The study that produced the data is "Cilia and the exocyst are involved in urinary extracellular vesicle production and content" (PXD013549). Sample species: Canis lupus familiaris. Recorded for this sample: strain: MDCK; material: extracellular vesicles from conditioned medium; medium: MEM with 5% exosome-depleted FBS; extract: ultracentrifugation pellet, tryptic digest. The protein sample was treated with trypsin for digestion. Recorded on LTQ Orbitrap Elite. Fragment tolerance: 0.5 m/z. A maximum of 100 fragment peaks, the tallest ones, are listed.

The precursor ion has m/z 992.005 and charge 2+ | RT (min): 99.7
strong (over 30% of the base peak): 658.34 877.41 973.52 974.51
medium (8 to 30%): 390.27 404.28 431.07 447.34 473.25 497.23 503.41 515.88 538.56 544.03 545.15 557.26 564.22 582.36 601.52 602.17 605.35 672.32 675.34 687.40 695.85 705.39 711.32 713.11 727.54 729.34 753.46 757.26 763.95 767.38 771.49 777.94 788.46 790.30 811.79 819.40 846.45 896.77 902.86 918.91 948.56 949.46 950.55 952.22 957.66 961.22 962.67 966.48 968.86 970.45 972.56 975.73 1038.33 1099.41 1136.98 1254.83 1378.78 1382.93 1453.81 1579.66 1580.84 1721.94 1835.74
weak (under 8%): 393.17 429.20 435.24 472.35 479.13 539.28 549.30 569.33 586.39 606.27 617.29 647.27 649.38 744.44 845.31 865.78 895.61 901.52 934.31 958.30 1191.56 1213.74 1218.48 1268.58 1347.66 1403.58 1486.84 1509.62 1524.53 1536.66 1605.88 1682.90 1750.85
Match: (cam)-ATAPVAFNYYGVAAGPAASK, 40%
Observed mass: 1981.995 Da
Marked peaks:
* 974.51 = b9-H2O
* 877.41 = y18 2+
* 973.52 = y11-H2O
* 601.52 = y7
* 473.25 = y5
* 771.49 = y9
* 672.32 = y8
* 753.46 = y9-H2O
* 1453.81 = b14
* 687.40 = a7
* 497.23 = b5
* 1682.90 = y17
* 479.13 = b5-H2O
* 1486.84 = y15
* 1268.58 = y13